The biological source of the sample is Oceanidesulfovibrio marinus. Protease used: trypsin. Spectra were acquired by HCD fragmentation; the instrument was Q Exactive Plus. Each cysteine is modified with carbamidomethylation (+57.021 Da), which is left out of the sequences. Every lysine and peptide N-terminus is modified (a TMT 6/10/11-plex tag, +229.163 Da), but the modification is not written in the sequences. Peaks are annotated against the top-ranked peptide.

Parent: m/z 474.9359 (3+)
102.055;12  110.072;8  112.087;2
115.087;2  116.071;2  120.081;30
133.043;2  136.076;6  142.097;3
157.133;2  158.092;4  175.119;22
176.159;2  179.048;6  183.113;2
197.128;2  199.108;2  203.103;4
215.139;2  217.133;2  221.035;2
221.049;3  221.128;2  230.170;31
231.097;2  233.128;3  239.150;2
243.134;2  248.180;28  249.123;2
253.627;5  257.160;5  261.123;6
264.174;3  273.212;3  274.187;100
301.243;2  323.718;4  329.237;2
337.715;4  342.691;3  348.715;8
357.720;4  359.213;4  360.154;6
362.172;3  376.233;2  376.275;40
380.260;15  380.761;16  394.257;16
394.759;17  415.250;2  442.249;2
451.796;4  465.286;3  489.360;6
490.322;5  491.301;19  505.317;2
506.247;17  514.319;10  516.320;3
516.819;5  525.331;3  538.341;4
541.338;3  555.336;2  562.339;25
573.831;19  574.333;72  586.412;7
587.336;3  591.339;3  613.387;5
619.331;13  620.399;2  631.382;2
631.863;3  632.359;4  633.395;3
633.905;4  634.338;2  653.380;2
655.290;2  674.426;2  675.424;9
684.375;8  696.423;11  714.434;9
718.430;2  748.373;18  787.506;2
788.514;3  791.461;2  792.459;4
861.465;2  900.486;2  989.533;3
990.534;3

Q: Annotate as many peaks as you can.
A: y1 +K = 376.275 | y2 +D = 491.301 | y3 +A = 562.339 | y4 +I = 675.424 | b1 +E = 359.213 | b2 +M[+15.9949] = 506.247 | b3 +L = 619.331 | b4 +E = 748.373 | b5 +I = 861.465 | b2-CH4SO = 442.249 | b3-CH4SO = 555.336 | b4-CH4SO = 684.375 | a3 = 591.339 | Imm-E = 102.055 | cleaved tag = 230.170

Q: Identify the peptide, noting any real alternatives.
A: EM[+15.9949]LEIADK
Confidence: 99%